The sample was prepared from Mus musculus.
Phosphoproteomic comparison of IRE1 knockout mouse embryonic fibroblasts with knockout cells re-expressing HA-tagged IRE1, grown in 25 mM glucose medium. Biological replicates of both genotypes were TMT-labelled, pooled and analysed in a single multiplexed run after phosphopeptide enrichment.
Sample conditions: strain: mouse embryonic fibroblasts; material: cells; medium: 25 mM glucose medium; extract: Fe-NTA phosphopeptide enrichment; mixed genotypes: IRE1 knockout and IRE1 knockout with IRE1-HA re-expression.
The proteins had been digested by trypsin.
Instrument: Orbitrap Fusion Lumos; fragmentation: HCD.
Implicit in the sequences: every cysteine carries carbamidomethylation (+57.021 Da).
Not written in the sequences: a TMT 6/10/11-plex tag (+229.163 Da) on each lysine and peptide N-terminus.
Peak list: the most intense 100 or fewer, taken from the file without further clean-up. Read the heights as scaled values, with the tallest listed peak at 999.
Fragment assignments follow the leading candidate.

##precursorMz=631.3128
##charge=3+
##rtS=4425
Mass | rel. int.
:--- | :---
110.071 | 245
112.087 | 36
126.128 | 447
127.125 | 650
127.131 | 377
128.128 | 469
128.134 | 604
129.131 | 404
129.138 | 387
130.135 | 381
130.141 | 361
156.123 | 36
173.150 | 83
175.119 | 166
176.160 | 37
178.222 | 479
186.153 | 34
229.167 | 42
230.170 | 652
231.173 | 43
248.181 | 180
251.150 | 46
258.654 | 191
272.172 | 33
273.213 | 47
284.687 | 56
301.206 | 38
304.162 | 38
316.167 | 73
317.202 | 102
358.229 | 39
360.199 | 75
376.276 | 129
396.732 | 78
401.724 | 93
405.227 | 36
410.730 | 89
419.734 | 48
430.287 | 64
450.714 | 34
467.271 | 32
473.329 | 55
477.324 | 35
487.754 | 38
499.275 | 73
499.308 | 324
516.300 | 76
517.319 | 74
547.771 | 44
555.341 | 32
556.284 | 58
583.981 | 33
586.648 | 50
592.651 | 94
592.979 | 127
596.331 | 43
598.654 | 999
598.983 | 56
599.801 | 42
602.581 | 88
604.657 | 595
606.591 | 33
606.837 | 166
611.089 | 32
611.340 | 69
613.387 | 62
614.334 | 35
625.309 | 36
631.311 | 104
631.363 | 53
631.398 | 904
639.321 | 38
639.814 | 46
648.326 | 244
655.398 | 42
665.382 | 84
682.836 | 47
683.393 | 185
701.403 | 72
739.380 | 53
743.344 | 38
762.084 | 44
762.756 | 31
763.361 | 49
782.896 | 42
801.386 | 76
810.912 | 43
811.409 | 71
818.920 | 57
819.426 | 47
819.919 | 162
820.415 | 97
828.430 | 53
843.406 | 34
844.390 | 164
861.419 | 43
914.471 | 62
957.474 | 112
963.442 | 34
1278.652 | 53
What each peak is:
- y1+ +R, 175.12
- y3+ +QG, 360.20
- y4+ +R, 516.30
- y4++, 258.65
- y5++ +D, 316.17
- y7+ +TE, 861.42
- y8++ +L, 487.75
- y9++ +H, 556.28
- y10++ +S, 599.80
- y11++ +P, 648.33
- b1+ +S, 317.20
- b2+ +L, 430.29
- y4-NH3+, 499.28
- y6-NH3+, 743.34
- y7-H2O+, 843.41
- y7-NH3+, 844.39
- y8-NH3+, 957.47
- y9-NH3++, 547.77
- y11-H2O++, 639.32
- y11-NH3++, 639.81
- y12-H3PO4++, 682.84
- y13-H3PO4++, 739.38
- b3-H3PO4+, 499.31
- b5-H3PO4+, 683.39
- b5-H2O+, 763.36
- b6-H3PO4++, 410.73
- b6-H2O++, 450.71
- b7-H3PO4++, 467.27
- b10-H3PO4+, 1278.65
- precursor-H3PO4+++, 598.65
- precursor-H2O+++, 625.31
- precursor+++, 631.31
- internal HL, 251.15
- immonium H, 110.07
- immonium R-NH3, 112.09
- whole tag, 230.17
- tag reporter, 126.13
- tag reporter, 127.13
- tag reporter, 127.13
- tag reporter, 128.13
- tag reporter, 128.13
- tag reporter, 129.13
- tag reporter, 129.14
- tag reporter, 130.14
- tag reporter, 130.14
- whole tag 13C, 231.17
- precursor-H3PO4+++ 13C, 598.98
Candidates, best first:
#1 SLS(+79.97)PSHLTEDRQGR [strong]
Theoretical neutral mass: 1890.9152 Da; Error: +0.7 ppm; Backbone bonds with an ion: 11 of 13; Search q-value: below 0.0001; Protein's organism: Mus musculus; Neutral mass: 1890.917 Da; Order not fixed by the main ion series: T8-E9, Q12-G13